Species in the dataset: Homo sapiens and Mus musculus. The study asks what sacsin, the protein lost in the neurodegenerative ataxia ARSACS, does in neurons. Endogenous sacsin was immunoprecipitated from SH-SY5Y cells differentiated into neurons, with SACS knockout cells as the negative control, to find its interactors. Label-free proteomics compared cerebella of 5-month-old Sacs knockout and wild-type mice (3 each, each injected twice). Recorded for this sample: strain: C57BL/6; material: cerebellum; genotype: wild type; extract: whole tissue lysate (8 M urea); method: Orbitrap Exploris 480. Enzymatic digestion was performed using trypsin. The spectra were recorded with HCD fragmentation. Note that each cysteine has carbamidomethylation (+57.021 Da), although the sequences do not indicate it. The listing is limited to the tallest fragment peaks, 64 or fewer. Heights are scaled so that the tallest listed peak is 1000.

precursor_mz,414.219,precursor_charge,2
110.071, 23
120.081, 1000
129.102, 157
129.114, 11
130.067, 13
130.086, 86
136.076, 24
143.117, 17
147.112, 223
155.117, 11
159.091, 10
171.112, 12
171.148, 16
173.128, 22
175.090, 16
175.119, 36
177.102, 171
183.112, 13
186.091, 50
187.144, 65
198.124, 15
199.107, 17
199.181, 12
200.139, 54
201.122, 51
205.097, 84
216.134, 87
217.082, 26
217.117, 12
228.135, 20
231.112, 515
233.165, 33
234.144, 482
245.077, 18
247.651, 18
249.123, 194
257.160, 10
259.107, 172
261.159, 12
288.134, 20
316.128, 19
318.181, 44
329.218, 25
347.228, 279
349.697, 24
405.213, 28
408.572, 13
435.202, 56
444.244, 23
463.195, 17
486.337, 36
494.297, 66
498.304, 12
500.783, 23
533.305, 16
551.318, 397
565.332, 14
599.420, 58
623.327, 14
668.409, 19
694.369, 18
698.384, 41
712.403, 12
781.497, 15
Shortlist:
  EFGFLSK	0.99
PTMs: none; Chemical formula: C40H58N8O11; Monoisotopic mass: 826.4225 Da; Intensity explained: 74%; Bond coverage: 6 of 6; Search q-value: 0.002; Neutral mass: 826.423 Da; Residues whose order the peaks leave open: none
Annotation:
110.071, 23 [?]
120.081, 1000 [imm F]
129.102, 157 [y1-H2O]
129.114, 11 [?]
130.067, 13 [?]
130.086, 86 [y1-NH3]
136.076, 24 [?]
143.117, 17 [?]
147.112, 223 [y1]
155.117, 11 [?]
159.091, 10 [?]
171.112, 12 [?]
171.148, 16 [?]
173.128, 22 [internal-LS-CO]
175.090, 16 [?]
175.119, 36 [?]
177.102, 171 [internal-FG-CO]
183.112, 13 [internal-LS-H2O]
186.091, 50 [?]
187.144, 65 [?]
198.124, 15 [?]
199.107, 17 [?]
199.181, 12 [?]
200.139, 54 [?]
201.122, 51 [internal-LS]
205.097, 84 [internal-FG]
216.134, 87 [y2-H2O]
217.082, 26 [?]
217.117, 12 [y2-NH3]
228.135, 20 [?]
231.112, 515 [?]
233.165, 33 [internal-FL-CO]
234.144, 482 [y2]
245.077, 18 [?]
247.651, 18 [y4²⁺]
249.123, 194 [a2]
257.160, 10 [?]
259.107, 172 [b2-H2O]
261.159, 12 [internal-FL]
288.134, 20 [?]
316.128, 19 [b3-H2O]
318.181, 44 [internal-GFL]
329.218, 25 [y3-H2O]
347.228, 279 [y3]
349.697, 24 [y6²⁺]
405.213, 28 [precursor-H2O²⁺]
408.572, 13 [?]
435.202, 56 [?]
444.244, 23 [?]
463.195, 17 [b4-H2O]
486.337, 36 [?]
494.297, 66 [y4]
498.304, 12 [?]
500.783, 23 [?]
533.305, 16 [y5-H2O]
551.318, 397 [y5]
565.332, 14 [?]
599.420, 58 [?]
623.327, 14 [?]
668.409, 19 [?]
694.369, 18 [?]
698.384, 41 [y6]
712.403, 12 [?]
781.497, 15 [?]